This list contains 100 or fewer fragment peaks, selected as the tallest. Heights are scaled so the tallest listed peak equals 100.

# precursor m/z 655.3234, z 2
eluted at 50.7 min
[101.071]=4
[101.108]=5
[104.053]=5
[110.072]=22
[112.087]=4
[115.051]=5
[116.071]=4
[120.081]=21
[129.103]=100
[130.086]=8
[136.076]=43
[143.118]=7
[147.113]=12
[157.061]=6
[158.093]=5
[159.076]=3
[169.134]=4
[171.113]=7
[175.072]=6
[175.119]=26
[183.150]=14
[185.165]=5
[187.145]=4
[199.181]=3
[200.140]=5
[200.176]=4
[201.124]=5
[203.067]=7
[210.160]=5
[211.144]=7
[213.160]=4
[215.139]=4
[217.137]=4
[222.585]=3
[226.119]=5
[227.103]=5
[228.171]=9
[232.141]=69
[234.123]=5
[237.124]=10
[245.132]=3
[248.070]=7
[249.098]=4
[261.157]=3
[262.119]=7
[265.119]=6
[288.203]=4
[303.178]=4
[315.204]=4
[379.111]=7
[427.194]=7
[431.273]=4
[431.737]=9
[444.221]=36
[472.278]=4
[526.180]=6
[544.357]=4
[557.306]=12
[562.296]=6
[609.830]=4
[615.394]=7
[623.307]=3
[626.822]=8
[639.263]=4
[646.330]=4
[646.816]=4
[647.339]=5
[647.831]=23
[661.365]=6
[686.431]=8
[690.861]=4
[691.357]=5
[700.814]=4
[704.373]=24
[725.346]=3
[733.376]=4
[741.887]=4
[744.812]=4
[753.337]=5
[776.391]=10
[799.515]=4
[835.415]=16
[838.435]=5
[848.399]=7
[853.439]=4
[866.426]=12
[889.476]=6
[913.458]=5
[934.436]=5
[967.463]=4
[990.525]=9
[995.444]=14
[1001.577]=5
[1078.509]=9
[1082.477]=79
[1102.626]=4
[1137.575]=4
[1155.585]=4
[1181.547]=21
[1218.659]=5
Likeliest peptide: KVSC[Carbamidomethyl]MFIPDGR
Conf.: 0.99
Calculated monoisotopic mass: 1308.6319 Da
Precursor error: +0.3 ppm
Explained intensity: 44%
Cleavages seen: 9 of 10
Organism: Homo sapiens
Observed mass: 1308.632 Da
Stretches of unproven order: P8-D9
Assigned peaks: y9 = 1082.48, y2 = 232.14, y4 = 444.22, y1 = 175.12, y6 = 704.37, Imm-F = 120.08, y10 = 1181.55, y7 = 835.42, y8 = 995.44, y5 = 557.31, b7 = 866.43, b9 = 1078.51, b2 = 228.17, y4-NH3 = 427.19, b2-NH3 = 211.14, internal SC[Carbamidomethyl]M = 379.11, internal SC[Carbamidomethyl] = 248.07, internal SC[Carbamidomethyl]MF = 526.18, a7 = 838.44, b6 = 753.34, y1-NH3 = 158.09, Imm-M = 104.05, b2-H2O = 210.16, a1 = 101.11, parent-NH3²⁺ = 646.82, a2 = 200.18, Imm-R-NH3 = 112.09, b3 = 315.20, a6 = 725.35

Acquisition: Species of origin: Homo sapiens. Recorded for this sample: material: bladder tissue; method: LC-MS/MS, Q Exactive HF. Proteins were digested with trypsin. The peptide ions were fragmented by HCD.